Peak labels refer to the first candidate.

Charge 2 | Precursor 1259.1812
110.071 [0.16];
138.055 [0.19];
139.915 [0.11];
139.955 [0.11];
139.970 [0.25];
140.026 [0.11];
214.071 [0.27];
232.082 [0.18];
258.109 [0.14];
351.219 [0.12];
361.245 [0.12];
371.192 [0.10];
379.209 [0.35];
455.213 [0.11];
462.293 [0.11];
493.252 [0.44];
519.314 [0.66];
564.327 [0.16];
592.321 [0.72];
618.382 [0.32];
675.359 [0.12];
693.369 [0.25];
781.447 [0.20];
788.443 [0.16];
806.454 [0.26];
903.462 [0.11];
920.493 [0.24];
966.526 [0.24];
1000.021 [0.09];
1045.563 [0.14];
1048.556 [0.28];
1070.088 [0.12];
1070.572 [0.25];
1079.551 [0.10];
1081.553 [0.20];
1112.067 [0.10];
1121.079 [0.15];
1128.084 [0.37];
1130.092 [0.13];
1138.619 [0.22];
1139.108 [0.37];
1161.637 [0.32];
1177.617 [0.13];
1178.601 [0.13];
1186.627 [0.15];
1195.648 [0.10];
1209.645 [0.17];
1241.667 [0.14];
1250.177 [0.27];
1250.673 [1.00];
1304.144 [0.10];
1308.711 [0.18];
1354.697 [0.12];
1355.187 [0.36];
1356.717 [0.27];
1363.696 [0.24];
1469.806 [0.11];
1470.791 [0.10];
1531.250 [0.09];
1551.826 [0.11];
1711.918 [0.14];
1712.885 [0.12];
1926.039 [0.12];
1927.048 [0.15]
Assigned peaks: 110.071 immonium H, 361.245 y3+, 379.209 b4+, 462.293 y4+, 493.252 b5+, 519.314 y5+, 564.327 a6+, 592.321 b6+, 618.382 y6+, 675.359 b7-H2O+, 693.369 b7+, 781.447 y7+, 788.443 b8-H2O+, 806.454 b8+, 903.462 b9-NH3+, 920.493 b9+, 966.526 y9+, 1000.021 b18++, 1048.556 b10+, 1081.553 y10+, 1121.079 b21-NH3++, 1130.092 y20-NH3++, 1161.637 b11+, 1177.617 b22-NH3++, 1186.627 y21-NH3++, 1209.645 y11+, 1250.177 prec-H2O++, 1250.673 prec-NH3++, 1308.711 b12+, 1356.717 y12+, 1469.806 y13+, 1551.826 b14+, 1711.918 y15+, 1926.039 y17+, 1927.048 y17+ isotope
Leading candidate: AGIHNVTLNQIFKDNAYVGTTLK
Confidence: secure
Mods: none
Cleavages seen: 16 of 22
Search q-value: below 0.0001
From protein: PKD/Chitinase domain-containing protein (Celly_2489, F0RI25)
Taxon: Cellulophaga lytica

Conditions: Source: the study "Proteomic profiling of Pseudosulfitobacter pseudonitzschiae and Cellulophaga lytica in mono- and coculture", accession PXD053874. Species in the dataset: Cellulophaga lytica and Pseudosulfitobacter pseudonitzschiae. The protease used was trypsin. Which instrument and fragmentation? Orbitrap Exploris 480 and HCD.